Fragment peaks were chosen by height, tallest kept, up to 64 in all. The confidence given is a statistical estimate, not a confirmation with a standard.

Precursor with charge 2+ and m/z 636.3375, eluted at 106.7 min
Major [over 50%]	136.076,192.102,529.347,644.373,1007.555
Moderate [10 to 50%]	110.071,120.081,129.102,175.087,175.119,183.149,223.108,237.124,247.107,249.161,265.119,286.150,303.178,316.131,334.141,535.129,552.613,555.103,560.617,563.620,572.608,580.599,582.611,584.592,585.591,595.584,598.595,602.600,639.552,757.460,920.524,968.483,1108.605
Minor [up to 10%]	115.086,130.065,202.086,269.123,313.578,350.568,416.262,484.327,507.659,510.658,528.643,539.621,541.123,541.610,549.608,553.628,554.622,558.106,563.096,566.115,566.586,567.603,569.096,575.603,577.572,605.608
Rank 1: YTSYIDLLQR
Posterior probability: 0.99
Calculated mass: 1270.6558 Da | Precursor error: +3.7 ppm | Backbone bonds with an ion: 9 of 9 | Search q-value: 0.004 | From protein: GATOR2 complex protein WDR24 (WDR24, Q96S15) | Location: 677-686 | Protein's organism: Homo sapiens | Stretches of unproven order: none
Assigned peaks: imm(Y) = 136.076, y1 = 175.119, a2 = 237.124, b2-H2O = 247.107, b2 = 265.119, y2-NH3 = 286.150, y2 = 303.178, b3-H2O = 334.141, y3 = 416.262, y4 = 529.347, y5 = 644.373, y6 = 757.460, y7 = 920.524, y8 = 1007.555, y9 = 1108.605

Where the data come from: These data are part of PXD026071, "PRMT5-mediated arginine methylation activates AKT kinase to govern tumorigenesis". Source organism: Homo sapiens. Proteins were subjected to digestion with trypsin. These are HCD spectra acquired on Orbitrap Fusion Lumos.